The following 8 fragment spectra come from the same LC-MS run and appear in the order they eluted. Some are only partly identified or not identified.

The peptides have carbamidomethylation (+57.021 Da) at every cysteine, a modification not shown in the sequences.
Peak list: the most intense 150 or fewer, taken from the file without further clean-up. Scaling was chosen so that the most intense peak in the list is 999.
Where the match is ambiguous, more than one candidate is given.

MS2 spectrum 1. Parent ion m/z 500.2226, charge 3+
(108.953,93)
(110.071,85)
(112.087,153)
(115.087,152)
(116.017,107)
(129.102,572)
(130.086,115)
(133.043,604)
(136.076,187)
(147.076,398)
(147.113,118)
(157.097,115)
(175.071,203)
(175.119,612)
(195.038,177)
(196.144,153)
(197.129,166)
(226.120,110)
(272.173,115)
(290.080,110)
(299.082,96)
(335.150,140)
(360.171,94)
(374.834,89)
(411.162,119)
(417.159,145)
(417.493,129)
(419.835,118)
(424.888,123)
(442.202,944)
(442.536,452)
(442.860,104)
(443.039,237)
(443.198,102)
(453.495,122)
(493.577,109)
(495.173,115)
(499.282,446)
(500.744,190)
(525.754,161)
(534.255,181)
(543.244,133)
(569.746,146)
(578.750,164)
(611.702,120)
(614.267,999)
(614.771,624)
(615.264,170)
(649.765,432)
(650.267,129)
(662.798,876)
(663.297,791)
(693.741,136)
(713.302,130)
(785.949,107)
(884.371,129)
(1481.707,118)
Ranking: {"SSPCQTSCYRPR": "probable"}
Molecular formula: C59H95N21O21S2; Intensity explained: 52%; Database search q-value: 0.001; Order taken from the database: Q5-R10
Fragment matches:
* 175.119 = y1+
* 272.173 = y2+
* 534.255 = y8++
* 614.267 = y9++
* 662.798 = y10++
* 442.202 = y10+++
* 175.071 = b2+
* 147.076 = a2+
* 112.087 = immonium R-NH3
* 133.043 = immonium C(cam)
* 136.076 = immonium Y
* 442.536 = y10+++ 13C
* 614.771 = y9++ 13C
* 663.297 = y10++ 13C

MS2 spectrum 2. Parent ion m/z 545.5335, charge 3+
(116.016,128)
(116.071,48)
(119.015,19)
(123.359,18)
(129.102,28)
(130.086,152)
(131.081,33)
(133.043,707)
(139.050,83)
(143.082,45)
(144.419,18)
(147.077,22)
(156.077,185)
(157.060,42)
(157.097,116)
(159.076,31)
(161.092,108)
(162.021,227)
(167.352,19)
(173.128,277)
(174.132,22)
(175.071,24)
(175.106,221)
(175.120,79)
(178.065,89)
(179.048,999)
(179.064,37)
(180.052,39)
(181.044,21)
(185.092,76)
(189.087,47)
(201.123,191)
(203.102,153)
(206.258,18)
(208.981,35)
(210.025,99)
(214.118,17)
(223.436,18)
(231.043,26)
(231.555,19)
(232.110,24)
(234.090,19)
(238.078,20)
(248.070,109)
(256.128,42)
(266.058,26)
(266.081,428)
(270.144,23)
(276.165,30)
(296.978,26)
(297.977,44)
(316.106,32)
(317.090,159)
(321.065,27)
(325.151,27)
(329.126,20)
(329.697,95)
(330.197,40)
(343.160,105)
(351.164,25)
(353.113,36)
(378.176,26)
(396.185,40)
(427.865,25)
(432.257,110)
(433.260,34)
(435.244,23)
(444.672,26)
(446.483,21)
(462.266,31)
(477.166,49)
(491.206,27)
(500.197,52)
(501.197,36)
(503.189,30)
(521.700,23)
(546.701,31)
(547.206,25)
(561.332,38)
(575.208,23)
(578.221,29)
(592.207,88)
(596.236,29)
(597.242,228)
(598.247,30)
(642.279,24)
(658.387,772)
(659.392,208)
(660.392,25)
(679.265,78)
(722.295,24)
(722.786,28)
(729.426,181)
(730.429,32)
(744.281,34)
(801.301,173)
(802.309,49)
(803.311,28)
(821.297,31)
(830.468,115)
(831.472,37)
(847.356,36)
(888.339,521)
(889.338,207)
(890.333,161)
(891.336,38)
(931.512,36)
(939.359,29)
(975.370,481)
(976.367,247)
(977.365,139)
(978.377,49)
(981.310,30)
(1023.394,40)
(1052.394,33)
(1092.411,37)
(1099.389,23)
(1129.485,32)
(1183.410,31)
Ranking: {"TTCCRPSCCVSSC": "secure"}
Molecular formula: C58H99N21O24S5; Intensity explained: 28%; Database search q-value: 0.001; Order taken from the database: C3-R5, P6-C9
Fragment matches:
* 179.048 = y1+
* 266.081 = y2+
* 353.113 = y3+
* 203.102 = b2+
* 679.265 = b5+
* 1183.410 = b9+
* 592.207 = b9++
* 248.070 = y2-H2O+
* 185.092 = b2-H2O+
* 503.189 = b8-H2O++
* 175.106 = a2+
* 477.166 = int. CCR
* 578.221 = int. TCCR
* 133.043 = immonium C(cam)
* 180.052 = y1+ 13C

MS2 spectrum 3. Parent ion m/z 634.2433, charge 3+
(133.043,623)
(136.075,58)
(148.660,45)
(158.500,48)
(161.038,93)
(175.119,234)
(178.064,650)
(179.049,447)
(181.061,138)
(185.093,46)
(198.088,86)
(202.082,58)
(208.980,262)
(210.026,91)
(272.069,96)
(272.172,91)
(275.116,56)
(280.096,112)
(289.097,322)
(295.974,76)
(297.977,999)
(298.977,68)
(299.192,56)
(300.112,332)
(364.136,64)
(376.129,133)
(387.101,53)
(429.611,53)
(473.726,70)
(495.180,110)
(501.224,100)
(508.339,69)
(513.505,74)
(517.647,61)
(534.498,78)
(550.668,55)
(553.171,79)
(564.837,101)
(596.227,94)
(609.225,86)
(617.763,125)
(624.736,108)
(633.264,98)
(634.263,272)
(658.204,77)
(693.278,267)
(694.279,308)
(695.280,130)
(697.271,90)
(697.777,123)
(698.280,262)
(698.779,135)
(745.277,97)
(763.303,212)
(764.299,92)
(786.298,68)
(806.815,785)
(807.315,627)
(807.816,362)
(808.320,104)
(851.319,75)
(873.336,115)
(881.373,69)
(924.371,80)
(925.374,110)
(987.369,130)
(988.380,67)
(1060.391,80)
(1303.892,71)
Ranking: {"CQSMCCQPTCCRPR": "secure"}
Molecular formula: C69H117N27O24S6; Intensity explained: 34%; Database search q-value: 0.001; Order taken from the database: C1-Q2, C6-Q7, P8-R12
Fragment matches:
* 175.119 = y1+
* 272.172 = y2+
* 473.726 = y7++
* 617.763 = y9++
* 697.777 = y10++
* 763.303 = y11++
* 806.815 = y12++
* 289.097 = b2+
* 376.129 = b3+
* 272.069 = b2-NH3+
* 133.043 = a1+
* 807.315 = y12++ 13C
* 807.816 = y12++ 13C2
* 808.320 = y12++ 13C3

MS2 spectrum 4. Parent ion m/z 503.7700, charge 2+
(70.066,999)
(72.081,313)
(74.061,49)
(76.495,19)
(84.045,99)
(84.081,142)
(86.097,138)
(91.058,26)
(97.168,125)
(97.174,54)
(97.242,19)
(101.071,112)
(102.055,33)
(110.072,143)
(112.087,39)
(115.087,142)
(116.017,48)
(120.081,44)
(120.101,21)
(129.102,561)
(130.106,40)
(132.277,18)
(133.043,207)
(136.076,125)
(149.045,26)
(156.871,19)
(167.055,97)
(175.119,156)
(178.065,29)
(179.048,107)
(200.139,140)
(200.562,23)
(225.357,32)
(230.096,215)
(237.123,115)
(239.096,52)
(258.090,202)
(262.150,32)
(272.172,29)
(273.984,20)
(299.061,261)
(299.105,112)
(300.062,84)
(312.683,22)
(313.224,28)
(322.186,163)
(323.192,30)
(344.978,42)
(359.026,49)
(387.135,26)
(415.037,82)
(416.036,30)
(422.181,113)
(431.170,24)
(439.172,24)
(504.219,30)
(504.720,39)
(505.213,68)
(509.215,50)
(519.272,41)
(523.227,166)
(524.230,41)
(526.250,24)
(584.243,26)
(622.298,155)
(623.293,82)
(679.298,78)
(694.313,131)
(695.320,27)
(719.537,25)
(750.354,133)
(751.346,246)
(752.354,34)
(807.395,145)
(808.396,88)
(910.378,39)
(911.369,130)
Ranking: {"AKLAADDFR": "outside chance"}
Fragment matches:
* 175.119 = y1+
* 322.186 = y2+
* 694.313 = y6+
* 807.395 = y7+
* 200.139 = b2+
* 313.224 = b3+
* 84.081 = immonium K-NH3
* 86.097 = immonium L/I
* 112.087 = immonium R-NH3
* 120.081 = immonium F
* 323.192 = y2+ 13C
* 695.320 = y6+ 13C
* 808.396 = y7+ 13C

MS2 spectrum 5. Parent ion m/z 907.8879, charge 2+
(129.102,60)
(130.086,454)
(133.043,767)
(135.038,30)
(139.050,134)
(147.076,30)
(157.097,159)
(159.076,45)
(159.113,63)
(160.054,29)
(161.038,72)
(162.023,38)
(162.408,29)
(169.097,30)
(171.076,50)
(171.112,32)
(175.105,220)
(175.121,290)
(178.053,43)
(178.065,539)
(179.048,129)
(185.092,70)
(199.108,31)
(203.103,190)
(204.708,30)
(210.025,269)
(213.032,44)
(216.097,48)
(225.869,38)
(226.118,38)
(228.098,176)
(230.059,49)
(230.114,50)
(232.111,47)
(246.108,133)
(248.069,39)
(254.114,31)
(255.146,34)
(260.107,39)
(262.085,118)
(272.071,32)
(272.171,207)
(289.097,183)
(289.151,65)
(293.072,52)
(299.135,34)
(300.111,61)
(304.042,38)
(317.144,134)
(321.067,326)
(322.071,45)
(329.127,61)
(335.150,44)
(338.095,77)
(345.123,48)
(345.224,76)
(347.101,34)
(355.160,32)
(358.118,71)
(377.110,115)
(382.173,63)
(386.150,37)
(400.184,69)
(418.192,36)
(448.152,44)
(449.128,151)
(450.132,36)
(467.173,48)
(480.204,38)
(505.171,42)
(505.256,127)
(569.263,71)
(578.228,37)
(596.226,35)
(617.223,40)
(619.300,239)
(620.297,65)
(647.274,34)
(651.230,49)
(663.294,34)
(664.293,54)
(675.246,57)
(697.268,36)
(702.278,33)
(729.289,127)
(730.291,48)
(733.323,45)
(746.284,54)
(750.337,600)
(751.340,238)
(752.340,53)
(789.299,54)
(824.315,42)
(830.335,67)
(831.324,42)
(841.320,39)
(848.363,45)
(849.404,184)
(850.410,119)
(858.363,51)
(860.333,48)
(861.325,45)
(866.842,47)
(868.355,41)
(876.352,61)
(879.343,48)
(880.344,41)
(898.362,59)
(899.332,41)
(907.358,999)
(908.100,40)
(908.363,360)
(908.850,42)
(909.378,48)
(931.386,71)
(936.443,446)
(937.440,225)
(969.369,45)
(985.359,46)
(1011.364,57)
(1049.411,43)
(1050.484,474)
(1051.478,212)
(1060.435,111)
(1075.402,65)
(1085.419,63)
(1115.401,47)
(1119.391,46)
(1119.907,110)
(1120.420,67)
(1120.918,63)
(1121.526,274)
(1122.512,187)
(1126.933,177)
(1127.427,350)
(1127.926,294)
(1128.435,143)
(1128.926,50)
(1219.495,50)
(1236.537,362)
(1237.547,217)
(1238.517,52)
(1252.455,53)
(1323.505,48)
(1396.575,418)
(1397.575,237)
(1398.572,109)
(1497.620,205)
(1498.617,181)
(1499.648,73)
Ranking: {"TSGATCDANSVMNCGIR picked at isotope +1": "secure"}
Molecular formula: C68H116N24O28S3; Intensity explained: 42%; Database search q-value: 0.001; Order taken from the database: T1-G3, G15-I16
Fragment matches:
* 175.121 = y1+
* 345.224 = y3+
* 505.256 = y4+
* 619.300 = y5+
* 750.337 = y6+
* 849.404 = y7+
* 936.443 = y8+
* 1050.484 = y9+
* 1121.526 = y10+
* 1236.537 = y11+
* 1396.575 = y12+
* 1497.620 = y13+
* 246.108 = b3+
* 317.144 = b4+
* 418.192 = b5+
* 578.228 = b6+
* 733.323 = y6-NH3+
* 848.363 = y16-NH3++
* 171.076 = b2-H2O+
* 228.098 = b3-H2O+
* 299.135 = b4-H2O+
* 400.184 = b5-H2O+
* 675.246 = b7-H2O+
* 746.284 = b8-H2O+
* 860.333 = b9-H2O+
* 289.151 = a4+
* 898.362 = prec-H2O++
* 216.097 = int. SGA
* 230.114 = int. GAT
* 347.101 = int. CDA
* 377.110 = int. TCD
* 448.152 = int. ATCD
* 133.043 = immonium C(cam)
* 620.297 = y5+ 13C
* 751.340 = y6+ 13C
* 752.340 = y6+ 13C2
* 850.410 = y7+ 13C
* 937.440 = y8+ 13C
* 1237.547 = y11+ 13C
* 1397.575 = y12+ 13C
* 1398.572 = y12+ 13C2
* 1498.617 = y13+ 13C

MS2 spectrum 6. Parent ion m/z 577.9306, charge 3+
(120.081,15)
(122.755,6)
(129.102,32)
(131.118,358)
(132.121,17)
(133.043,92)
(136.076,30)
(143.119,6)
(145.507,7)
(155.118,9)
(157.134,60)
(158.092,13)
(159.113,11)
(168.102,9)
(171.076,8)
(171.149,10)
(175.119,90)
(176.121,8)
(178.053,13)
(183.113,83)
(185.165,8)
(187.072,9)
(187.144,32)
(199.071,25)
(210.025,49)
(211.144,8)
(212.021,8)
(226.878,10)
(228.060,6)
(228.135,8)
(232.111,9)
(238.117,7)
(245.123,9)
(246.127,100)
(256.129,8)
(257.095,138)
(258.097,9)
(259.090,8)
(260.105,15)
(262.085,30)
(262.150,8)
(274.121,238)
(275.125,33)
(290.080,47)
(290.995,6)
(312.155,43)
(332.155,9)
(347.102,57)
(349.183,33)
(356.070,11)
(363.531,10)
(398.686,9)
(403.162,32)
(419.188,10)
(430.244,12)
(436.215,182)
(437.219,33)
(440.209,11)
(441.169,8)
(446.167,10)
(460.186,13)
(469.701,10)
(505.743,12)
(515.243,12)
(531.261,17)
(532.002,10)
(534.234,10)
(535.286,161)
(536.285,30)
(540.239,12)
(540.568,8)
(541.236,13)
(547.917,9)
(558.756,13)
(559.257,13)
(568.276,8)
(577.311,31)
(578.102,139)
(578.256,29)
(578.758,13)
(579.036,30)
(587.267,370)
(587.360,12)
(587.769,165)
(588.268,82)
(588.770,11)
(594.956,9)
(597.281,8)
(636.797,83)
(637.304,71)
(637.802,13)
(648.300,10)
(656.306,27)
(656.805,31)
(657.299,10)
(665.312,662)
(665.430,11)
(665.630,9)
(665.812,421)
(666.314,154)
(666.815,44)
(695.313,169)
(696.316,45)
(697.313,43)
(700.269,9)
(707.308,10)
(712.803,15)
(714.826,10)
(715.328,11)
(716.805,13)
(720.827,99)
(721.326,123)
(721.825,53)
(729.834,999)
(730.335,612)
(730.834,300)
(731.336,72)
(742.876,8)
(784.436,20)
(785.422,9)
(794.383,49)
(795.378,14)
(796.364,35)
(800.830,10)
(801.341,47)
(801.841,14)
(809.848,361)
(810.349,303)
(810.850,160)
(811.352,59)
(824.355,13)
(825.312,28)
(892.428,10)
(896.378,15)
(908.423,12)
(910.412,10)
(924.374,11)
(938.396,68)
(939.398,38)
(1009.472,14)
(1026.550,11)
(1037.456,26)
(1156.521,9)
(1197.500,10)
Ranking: no reliable match

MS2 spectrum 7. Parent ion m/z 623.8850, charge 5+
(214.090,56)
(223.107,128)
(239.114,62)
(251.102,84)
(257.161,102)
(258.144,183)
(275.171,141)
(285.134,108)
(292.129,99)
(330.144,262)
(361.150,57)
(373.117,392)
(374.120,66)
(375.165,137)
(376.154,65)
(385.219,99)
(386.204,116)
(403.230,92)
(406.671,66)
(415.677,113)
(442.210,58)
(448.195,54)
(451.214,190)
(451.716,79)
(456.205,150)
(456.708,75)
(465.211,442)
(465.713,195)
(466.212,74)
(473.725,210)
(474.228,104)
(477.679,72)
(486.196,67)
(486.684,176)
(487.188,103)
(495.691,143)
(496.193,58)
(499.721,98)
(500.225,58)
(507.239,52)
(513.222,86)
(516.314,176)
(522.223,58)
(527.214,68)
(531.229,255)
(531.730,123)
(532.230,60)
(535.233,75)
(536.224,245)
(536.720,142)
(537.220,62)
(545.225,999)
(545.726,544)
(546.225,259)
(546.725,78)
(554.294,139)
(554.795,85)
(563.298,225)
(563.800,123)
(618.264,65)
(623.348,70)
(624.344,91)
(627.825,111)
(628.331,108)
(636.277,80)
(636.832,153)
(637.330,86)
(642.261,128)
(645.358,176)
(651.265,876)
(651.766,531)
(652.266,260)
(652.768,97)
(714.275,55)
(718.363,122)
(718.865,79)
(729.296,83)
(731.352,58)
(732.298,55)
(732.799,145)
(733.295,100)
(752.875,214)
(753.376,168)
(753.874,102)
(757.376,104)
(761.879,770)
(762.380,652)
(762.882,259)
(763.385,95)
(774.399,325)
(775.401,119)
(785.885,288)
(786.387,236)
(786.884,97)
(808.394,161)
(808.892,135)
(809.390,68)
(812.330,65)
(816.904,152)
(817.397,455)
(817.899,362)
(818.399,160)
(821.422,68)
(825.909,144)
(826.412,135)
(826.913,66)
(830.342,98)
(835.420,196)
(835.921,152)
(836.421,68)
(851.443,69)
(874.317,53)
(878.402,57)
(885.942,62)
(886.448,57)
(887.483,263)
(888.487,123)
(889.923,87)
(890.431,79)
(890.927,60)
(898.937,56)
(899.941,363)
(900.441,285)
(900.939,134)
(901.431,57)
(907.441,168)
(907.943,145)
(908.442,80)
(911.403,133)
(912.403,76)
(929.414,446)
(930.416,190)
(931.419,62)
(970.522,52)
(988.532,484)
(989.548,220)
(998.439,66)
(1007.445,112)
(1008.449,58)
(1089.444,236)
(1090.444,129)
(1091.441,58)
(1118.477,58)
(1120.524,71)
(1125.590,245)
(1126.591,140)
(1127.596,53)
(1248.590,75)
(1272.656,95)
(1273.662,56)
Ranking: {"SKCHESTVCPDYQSYFHTIEELQQK picked at isotope +1": "secure"}
Molecular formula: C134H200N36O46S2; Intensity explained: 72%; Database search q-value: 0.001; Order taken from the database: S1-H4, P10-D11, Q24-K25
Fragment matches:
* 275.171 = y2+
* 403.230 = y3+
* 516.314 = y4+
* 645.358 = y5+
* 774.399 = y6+
* 887.483 = y7+
* 988.532 = y8+
* 1125.590 = y9+
* 563.298 = y9++
* 1272.656 = y10+
* 636.832 = y10++
* 718.363 = y11++
* 761.879 = y12++
* 825.909 = y13++
* 907.441 = y14++
* 513.222 = b4+
* 642.261 = b5+
* 729.296 = b6+
* 830.342 = b7+
* 415.677 = b7++
* 929.414 = b8+
* 465.211 = b8++
* 1089.444 = b9+
* 545.225 = b9++
* 651.265 = b11++
* 732.799 = b12++
* 257.161 = y2-H2O+
* 258.144 = y2-NH3+
* 385.219 = y3-H2O+
* 386.204 = y3-NH3+
* 757.376 = y6-NH3+
* 970.522 = y8-H2O+
* 554.294 = y9-H2O++
* 627.825 = y10-H2O++
* 752.875 = y12-H2O++
* 816.904 = y13-H2O++
* 817.397 = y13-NH3++
* 812.330 = b7-H2O+
* 406.671 = b7-H2O++
* 911.403 = b8-H2O+
* 456.205 = b8-H2O++
* 536.224 = b9-H2O++
* 223.107 = int. SY-CO
* 239.114 = int. HT
* 251.102 = int. SY
* 285.134 = int. FH
* 292.129 = int. YQ
* 373.117 = int. CPD
* 448.195 = int. YFH
* 535.233 = int. SYFH
* 374.120 = int. CPD 13C
* 456.708 = b8-H2O++ 13C
* 465.713 = b8++ 13C
* 466.212 = b8++ 13C2
* 536.720 = b9-H2O++ 13C
* 537.220 = b9-H2O++ 13C2
* 545.726 = b9++ 13C
* 546.225 = b9++ 13C2
* 546.725 = b9++ 13C3
* 554.795 = y9-H2O++ 13C
* 563.800 = y9++ 13C
* 628.331 = y10-H2O++ 13C
* 637.330 = y10++ 13C
* 651.766 = b11++ 13C
* 652.266 = b11++ 13C2
* 652.768 = b11++ 13C3
* 718.865 = y11++ 13C
* 733.295 = b12++ 13C
* 753.376 = y12-H2O++ 13C
* 753.874 = y12-H2O++ 13C2
* 762.380 = y12++ 13C
* 762.882 = y12++ 13C2
* 763.385 = y12++ 13C3
* 775.401 = y6+ 13C
* 817.899 = y13-NH3++ 13C
* 818.399 = y13-NH3++ 13C2
* 826.412 = y13++ 13C
* 826.913 = y13++ 13C2
* 888.487 = y7+ 13C
* 907.943 = y14++ 13C
* 908.442 = y14++ 13C2
* 912.403 = b8-H2O+ 13C
* 930.416 = b8+ 13C
* 931.419 = b8+ 13C2
* 1090.444 = b9+ 13C
* 1091.441 = b9+ 13C2
* 1126.591 = y9+ 13C
* 1127.596 = y9+ 13C2
* 1273.662 = y10+ 13C

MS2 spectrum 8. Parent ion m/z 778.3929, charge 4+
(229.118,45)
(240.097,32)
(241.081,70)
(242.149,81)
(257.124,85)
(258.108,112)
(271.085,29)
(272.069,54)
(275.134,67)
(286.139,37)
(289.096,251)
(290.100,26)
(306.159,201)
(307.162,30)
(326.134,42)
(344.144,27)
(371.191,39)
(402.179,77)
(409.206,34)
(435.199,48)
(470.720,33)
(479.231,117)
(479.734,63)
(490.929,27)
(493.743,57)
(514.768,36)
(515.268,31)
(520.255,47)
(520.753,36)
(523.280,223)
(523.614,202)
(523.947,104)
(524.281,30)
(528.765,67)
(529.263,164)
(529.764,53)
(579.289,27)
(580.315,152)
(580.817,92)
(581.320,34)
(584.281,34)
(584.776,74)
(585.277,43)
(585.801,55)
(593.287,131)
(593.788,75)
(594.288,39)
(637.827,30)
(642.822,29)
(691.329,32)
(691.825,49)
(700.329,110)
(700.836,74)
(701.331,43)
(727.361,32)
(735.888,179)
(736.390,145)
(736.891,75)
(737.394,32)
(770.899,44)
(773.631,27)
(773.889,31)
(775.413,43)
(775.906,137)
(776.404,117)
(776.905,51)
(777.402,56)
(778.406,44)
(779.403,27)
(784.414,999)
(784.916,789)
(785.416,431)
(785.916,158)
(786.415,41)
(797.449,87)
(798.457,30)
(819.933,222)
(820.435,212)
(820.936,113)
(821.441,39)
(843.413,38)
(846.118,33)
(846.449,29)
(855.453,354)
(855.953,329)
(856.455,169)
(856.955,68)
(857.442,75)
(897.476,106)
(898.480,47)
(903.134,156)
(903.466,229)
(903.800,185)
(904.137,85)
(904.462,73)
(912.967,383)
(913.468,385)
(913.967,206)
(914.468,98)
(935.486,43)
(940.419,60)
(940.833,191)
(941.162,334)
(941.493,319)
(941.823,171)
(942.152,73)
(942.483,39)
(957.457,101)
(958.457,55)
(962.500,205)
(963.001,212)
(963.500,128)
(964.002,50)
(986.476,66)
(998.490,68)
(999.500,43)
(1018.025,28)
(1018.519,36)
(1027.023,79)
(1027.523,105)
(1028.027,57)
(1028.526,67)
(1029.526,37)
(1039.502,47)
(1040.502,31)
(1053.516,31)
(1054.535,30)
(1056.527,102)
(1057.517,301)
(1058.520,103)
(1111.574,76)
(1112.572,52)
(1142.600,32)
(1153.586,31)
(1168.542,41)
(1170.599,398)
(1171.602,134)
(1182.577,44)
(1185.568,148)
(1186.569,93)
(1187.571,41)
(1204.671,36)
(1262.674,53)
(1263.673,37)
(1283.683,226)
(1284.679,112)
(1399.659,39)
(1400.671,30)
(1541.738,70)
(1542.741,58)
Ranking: {"CQLGDRLNVEVDAAPPVDLNRVLEEMR picked at isotope +2": "secure"}
Molecular formula: C130H218N40O44S2; Intensity explained: 80%; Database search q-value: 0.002; Order taken from the database: C1-Q2, G4-L7, P16-V17, L19-E24, M26-R27
Fragment matches:
* 306.159 = y2+
* 435.199 = y3+
* 580.315 = y9++
* 637.827 = y10++
* 735.888 = y12++
* 490.929 = y12+++
* 784.414 = y13++
* 523.280 = y13+++
* 819.933 = y14++
* 855.453 = y15++
* 912.967 = y16++
* 962.500 = y17++
* 1027.023 = y18++
* 903.134 = y24+++
* 940.833 = y25+++
* 289.096 = b2+
* 402.179 = b3+
* 843.413 = b7+
* 957.457 = b8+
* 479.231 = b8++
* 1056.527 = b9+
* 528.765 = b9++
* 1185.568 = b10+
* 593.287 = b10++
* 642.822 = b11++
* 1399.659 = b12+
* 700.329 = b12++
* 1541.738 = b14+
* 514.768 = y8-H2O++
* 1142.600 = y9-NH3+
* 775.413 = y13-H2O++
* 775.906 = y13-NH3++
* 1018.025 = y18-H2O++
* 271.085 = b2-H2O+
* 272.069 = b2-NH3+
* 470.720 = b8-NH3++
* 1039.502 = b9-NH3+
* 520.255 = b9-NH3++
* 1168.542 = b10-NH3+
* 584.281 = b10-H2O++
* 584.776 = b10-NH3++
* 691.329 = b12-H2O++
* 691.825 = b12-NH3++
* 1028.526 = a9+
* 773.631 = prec-NH3++++
* 229.118 = int. VE
* 242.149 = int. QL
* 258.108 = int. DAA
* 286.139 = int. LGD
* 326.134 = int. EVD-H2O
* 344.144 = int. EVD
* 409.206 = int. PPVD
* 290.100 = b2+ 13C
* 307.162 = y2+ 13C
* 479.734 = b8++ 13C
* 515.268 = y8-H2O++ 13C
* 520.753 = b9-NH3++ 13C
* 523.614 = y13+++ 13C
* 523.947 = y13+++ 13C2
* 524.281 = y13+++ 13C3
* 529.263 = b9++ 13C
* 529.764 = b9++ 13C2
* 580.817 = y9++ 13C
* 581.320 = y9++ 13C2
* 585.277 = b10-NH3++ 13C
* 593.788 = b10++ 13C
* 594.288 = b10++ 13C2
* 700.836 = b12++ 13C
* 701.331 = b12++ 13C2
* 736.390 = y12++ 13C
* 736.891 = y12++ 13C2
* 737.394 = y12++ 13C3
* 776.404 = y13-NH3++ 13C
* 776.905 = y13-NH3++ 13C2
* 777.402 = y13-NH3++ 13C3
* 784.916 = y13++ 13C
* 785.416 = y13++ 13C2
* 785.916 = y13++ 13C3
* 820.435 = y14++ 13C
* 820.936 = y14++ 13C2
* 821.441 = y14++ 13C3
* 855.953 = y15++ 13C
* 856.455 = y15++ 13C2
* 856.955 = y15++ 13C3
* 903.466 = y24+++ 13C
* 903.800 = y24+++ 13C2
* 904.137 = y24+++ 13C3
* 913.468 = y16++ 13C
* 913.967 = y16++ 13C2
* 914.468 = y16++ 13C3
* 941.162 = y25+++ 13C
* 941.493 = y25+++ 13C2
* 941.823 = y25+++ 13C3
* 958.457 = b8+ 13C
* 963.001 = y17++ 13C
* 963.500 = y17++ 13C2
* 964.002 = y17++ 13C3
* 1018.519 = y18-H2O++ 13C
* 1027.523 = y18++ 13C
* 1028.027 = y18++ 13C2
* 1029.526 = a9+ 13C
* 1040.502 = b9-NH3+ 13C
* 1186.569 = b10+ 13C
* 1187.571 = b10+ 13C2
* 1400.671 = b12+ 13C
* 1542.741 = b14+ 13C

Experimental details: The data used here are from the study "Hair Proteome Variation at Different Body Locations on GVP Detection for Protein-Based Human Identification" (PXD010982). In terms of species, the sample is from Homo sapiens. The study examines how the hair proteome varies between body locations (head, arm, pubic) and whether this affects detection of genetically variant peptides used for protein-based human identification. Single one-inch hairs from three individuals, four replicate hairs per body location, were analysed by bottom-up proteomics, including one replicate set prepared by protein/DNA co-extraction. Single hairs solubilised by ultrasonication in DTT/ammonium bicarbonate/sodium dodecanoate, alkylated, detergent removed by ethyl acetate extraction, spin-filter concentrated, trypsin digested; nano-LC C18 107-min gradient, Q Exactive Plus, positive mode, data-dependent top-10 HCD. Sample details: material: hair. Cleaved with trypsin. Dissociation method: HCD.